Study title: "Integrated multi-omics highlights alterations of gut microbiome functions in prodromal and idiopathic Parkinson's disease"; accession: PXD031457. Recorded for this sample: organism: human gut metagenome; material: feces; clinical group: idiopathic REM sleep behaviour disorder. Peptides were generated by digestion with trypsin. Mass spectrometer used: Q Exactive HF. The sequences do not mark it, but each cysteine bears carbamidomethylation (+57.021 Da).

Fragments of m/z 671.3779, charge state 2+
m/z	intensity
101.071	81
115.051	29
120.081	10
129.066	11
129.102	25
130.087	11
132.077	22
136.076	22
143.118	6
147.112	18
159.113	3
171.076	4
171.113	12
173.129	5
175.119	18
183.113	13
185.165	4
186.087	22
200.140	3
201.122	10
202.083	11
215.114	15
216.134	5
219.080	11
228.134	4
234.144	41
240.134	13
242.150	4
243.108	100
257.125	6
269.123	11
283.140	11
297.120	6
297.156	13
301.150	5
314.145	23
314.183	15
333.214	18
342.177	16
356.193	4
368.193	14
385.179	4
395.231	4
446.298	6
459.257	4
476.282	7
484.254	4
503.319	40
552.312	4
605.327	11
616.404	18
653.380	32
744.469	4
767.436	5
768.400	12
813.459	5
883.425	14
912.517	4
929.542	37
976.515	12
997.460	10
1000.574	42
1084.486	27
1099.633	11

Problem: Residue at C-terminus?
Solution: Residue: lysine (K).

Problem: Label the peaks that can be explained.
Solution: 147.112 is y1, 234.144 is y2, 333.214 is y3, 446.298 is y4, 503.319 is y5, 616.404 is y6, 744.469 is y7, 929.542 is y9, 1000.574 is y10, 1099.633 is y11, 115.051 is b2, 243.108 is b3, 342.177 is b4, 129.102 is y1-H2O, 130.087 is y1-NH3, 216.134 is y2-H2O, 912.517 is y9-NH3, 215.114 is a3, 314.183 is a4, 129.066 is AG internal, 143.118 is VA-CO internal, 171.113 is VA internal, 186.087 is GQ internal, 200.140 is QV-CO internal, 228.134 is QV internal, 242.150 is QI internal, 257.125 is QQ internal, 314.145 is GQQ internal, 356.193 is GQVA internal, 101.071 is immonium Q

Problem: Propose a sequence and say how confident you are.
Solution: GGQVAGQQIGLVSK (confidence 0.99)